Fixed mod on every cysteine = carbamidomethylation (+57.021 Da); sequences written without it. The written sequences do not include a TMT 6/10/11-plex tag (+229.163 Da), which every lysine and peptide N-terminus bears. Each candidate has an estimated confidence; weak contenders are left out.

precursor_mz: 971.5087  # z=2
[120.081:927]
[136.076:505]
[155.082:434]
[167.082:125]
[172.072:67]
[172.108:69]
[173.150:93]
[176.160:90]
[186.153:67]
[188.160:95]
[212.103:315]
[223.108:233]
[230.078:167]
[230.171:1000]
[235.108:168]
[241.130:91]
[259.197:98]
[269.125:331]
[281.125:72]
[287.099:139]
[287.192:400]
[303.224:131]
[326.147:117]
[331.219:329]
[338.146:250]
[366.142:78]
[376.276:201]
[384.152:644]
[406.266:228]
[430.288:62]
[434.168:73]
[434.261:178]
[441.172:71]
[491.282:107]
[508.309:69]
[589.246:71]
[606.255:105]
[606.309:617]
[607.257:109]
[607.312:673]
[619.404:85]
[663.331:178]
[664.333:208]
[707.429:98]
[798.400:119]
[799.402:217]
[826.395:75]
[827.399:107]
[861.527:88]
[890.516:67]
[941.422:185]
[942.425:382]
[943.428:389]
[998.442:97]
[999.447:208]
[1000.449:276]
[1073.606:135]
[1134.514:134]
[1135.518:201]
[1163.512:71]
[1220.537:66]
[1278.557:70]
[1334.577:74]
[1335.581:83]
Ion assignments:
376.276,y1 +K
619.404,y4 +SGV
861.527,y6 +LE
1073.606,y8 +PD
331.219,b1 +T
303.224,a1
230.171,tag ion
Top hit: TPM(+15.99)IT(+79.97)PDLESGVK
Probability correct: 90%
Alternative assignments: none
Modifications: oxidation on M3 and phosphorylation on T5
Chemical formula: C76[13C]8H143N16[15N]2O29PS
Error: +4.8 ppm
From protein: Plexin-A4 (Plxna4, Q80UG2)
Taxon: Mus musculus

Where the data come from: Sample: Mus musculus. Experimental condition: material: cultured cortical neurons; time: 14-15 days in vitro; medium: Basal Medium Eagle with B-27, FBS, glucose, L-glutamine; extract: phosphopeptide enrichment; mixed conditions: control vector (channels 126-128C) and Slk knockdown shRNA (channels 129N-131). Proteolysis: trypsin. Spectra from Q Exactive, fragmentation method HCD.